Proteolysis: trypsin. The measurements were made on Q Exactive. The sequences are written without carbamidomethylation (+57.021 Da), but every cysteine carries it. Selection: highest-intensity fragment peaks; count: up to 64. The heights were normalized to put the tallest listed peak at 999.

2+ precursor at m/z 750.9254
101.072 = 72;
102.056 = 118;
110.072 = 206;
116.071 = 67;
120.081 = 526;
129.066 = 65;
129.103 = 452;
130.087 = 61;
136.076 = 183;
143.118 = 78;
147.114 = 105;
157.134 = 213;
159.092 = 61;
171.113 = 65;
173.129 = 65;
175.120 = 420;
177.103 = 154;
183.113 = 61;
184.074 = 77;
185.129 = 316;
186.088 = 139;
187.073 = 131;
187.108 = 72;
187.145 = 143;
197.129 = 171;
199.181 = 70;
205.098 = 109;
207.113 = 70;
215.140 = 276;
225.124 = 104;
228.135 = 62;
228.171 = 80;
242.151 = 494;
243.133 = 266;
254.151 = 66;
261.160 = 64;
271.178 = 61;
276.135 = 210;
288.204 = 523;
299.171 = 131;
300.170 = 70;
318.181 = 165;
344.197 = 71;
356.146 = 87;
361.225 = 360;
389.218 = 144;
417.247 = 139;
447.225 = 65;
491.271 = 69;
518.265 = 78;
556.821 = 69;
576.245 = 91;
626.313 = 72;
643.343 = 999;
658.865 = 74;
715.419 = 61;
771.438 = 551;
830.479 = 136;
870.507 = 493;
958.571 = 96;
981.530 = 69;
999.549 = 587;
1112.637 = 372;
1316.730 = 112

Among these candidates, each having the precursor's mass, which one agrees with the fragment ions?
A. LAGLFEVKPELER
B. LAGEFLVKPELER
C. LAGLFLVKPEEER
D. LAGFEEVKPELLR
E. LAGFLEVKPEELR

Choice E (LAGFLEVKPEELR). Matched b and y ion counts: 10 for A, 10 for B, 6 for C, 10 for D and 14 for E.

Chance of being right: 99%
Annotated peaks: 101.072 -> int. AG-CO, 102.056 -> imm(E), 120.081 -> imm(F), 129.066 -> int. AG, 157.134 -> a2, 175.120 -> y1, 177.103 -> int. GF-CO, 185.129 -> b2, 205.098 -> int. GF, 215.140 -> int. LE-CO, 225.124 -> int. LE-H2O, 228.171 -> int. VK, 242.151 -> b3, 243.133 -> int. LE, 261.160 -> int. FL, 271.178 -> y2-NH3, 276.135 -> int. AGF, 288.204 -> y2, 318.181 -> int. GFL, 356.146 -> int. PEE, 361.225 -> a4, 389.218 -> b4, 417.247 -> y3, 447.225 -> int. GFLE, 491.271 -> y8-H2O^2, 556.821 -> y9^2, 626.313 -> y5-NH3, 643.343 -> y5, 658.865 -> y11^2, 771.438 -> y6, 870.507 -> y7, 999.549 -> y8, 1112.637 -> y9, 1316.730 -> y11